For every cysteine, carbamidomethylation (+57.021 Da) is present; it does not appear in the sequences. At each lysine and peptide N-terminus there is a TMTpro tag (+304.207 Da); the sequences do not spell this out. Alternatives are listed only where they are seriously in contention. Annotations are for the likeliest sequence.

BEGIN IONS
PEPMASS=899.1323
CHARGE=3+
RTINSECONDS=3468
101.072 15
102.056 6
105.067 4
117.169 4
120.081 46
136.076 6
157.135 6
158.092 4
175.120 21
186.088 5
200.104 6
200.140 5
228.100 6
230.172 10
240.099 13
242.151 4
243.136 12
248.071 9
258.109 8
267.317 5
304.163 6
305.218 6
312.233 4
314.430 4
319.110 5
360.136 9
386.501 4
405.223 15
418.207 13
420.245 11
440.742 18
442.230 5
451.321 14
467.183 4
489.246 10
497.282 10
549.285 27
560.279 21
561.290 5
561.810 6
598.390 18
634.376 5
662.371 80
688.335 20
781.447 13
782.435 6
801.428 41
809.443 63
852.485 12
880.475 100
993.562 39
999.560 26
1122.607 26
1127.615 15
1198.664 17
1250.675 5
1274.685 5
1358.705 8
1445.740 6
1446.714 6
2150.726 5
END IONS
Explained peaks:
880.475: b5
662.371: b3
809.443: b4
120.081: Imm-F
801.428: y7
993.562: b6
549.285: b2
1122.607: b7
999.560: y9
560.279: y5
175.120: y1
688.335: y6
1198.664: y11
1127.615: y10
101.072: Imm-Q
240.099: internal EQ-H2O
418.207: y3
781.447: a4
852.485: a5
243.136: internal EL
420.245: b1
489.246: y4
248.071: internal SC
360.136: internal CAQ
1358.705: y12
258.109: internal EQ
305.218: intact tag
200.104: internal AQ
102.056: Imm-E
1445.740: y13
304.163: y2
442.230: y8-NH3++
634.376: a3
319.110: internal SCA
1250.675: b8
186.088: internal AN
242.151: internal LQ
312.233: internal VVL
158.092: y1-NH3
Best hit: DELFALEQSCAQVVLQAANER
Estimated confidence: 0.99
Could also be: none
Molecular formula: C109[13C]7H188N30[15N]2O39S | Mass error: +5.3 ppm | Source protein: Fascin (Fscn1, Q61553) | Location: 251-271 | Organism: Mus musculus | Precursor neutral mass: 2694.375 Da | Order taken from the database: none

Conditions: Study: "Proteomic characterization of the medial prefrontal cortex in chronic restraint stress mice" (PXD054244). The specimen is from Mus musculus. Digestion of the proteins employed trypsin. What were the spectra measured on? Orbitrap Fusion Lumos.